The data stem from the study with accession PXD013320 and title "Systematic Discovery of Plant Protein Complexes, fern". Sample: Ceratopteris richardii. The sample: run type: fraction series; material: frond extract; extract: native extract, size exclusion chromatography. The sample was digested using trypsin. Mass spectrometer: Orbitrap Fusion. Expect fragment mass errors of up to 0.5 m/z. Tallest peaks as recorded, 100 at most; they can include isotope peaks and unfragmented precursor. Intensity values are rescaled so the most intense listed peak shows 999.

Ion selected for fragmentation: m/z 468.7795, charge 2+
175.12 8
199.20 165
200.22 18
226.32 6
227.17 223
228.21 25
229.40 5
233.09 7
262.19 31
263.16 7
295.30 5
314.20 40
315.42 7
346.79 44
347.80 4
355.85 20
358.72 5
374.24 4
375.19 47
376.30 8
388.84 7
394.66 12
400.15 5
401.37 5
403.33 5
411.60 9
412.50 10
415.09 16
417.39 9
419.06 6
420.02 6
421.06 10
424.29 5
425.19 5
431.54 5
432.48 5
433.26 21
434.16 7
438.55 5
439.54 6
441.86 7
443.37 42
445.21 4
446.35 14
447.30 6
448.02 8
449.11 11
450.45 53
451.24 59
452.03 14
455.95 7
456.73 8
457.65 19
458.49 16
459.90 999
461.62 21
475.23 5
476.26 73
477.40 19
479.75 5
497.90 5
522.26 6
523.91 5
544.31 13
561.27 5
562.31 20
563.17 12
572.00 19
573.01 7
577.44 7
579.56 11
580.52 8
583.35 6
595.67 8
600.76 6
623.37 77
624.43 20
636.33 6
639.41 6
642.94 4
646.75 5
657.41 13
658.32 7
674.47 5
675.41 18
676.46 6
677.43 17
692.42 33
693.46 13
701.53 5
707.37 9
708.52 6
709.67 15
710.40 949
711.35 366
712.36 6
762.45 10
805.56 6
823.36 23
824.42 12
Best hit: LLSFTLSR (confidence 99%)
Theoretical neutral mass: 935.5440 Da | Precursor error: +0.5 ppm | Protein: Uncharacterized protein (KP509_01G065500, A0A8T2VH17) | Observed mass: 935.544 Da | Residues whose order the peaks leave open: S7-R8
Fragment matches: y2 at 262.19, y3 at 375.19, y4 at 476.26, y5 at 623.37, y6 at 710.40, y6²⁺ at 355.85, y7 at 823.36, b2 at 227.17, b3 at 314.20, y6-H2O at 692.42, y6-H2O²⁺ at 346.79, b4-H2O at 443.37, a2 at 199.20, a4 at 433.26, p-H2O²⁺ at 459.90, y3 isotope at 376.30, y4 isotope at 477.40, y5 isotope at 624.43, y6-H2O isotope at 693.46, y6 isotope at 711.35, y7 isotope at 824.42